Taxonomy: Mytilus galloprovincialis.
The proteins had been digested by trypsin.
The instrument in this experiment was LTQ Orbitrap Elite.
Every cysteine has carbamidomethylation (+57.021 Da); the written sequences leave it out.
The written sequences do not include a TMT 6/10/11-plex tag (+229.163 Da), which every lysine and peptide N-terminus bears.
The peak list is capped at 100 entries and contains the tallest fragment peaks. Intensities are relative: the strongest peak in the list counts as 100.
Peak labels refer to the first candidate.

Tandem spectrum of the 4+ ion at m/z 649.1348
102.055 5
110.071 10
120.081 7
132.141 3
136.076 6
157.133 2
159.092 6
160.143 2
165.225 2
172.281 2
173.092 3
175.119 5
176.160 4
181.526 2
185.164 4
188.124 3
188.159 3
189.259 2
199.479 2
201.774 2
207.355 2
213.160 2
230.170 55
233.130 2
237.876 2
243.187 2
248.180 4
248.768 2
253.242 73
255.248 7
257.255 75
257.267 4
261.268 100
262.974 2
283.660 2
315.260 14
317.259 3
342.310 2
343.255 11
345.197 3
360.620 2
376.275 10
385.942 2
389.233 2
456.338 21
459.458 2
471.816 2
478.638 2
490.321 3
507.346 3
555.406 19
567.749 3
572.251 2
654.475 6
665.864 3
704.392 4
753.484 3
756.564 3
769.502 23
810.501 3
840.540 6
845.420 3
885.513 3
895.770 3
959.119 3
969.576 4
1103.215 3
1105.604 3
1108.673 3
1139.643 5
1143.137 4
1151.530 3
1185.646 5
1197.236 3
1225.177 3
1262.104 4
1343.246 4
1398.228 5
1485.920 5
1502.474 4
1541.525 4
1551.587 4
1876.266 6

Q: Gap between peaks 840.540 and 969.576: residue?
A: Observed 129.036, residue mass 129.043, matched to glutamate (E).

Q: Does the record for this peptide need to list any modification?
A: No, there is none to report.

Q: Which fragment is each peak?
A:
imm E: 102.055
imm Y: 136.076
intact tag: 230.170
a1: 315.260
b1: 343.255
y1: 376.275
b2: 456.338
y2: 490.321
b3: 555.406
b4: 654.475
b5: 769.502
b6: 840.540
b7: 969.576
b9: 1185.646

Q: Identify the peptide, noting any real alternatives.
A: {"LLVVDAETDRIYKENK": "99%"}

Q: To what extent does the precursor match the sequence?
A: Using the theoretical m/z of 649.1347, one obtains an error of +0.2 ppm.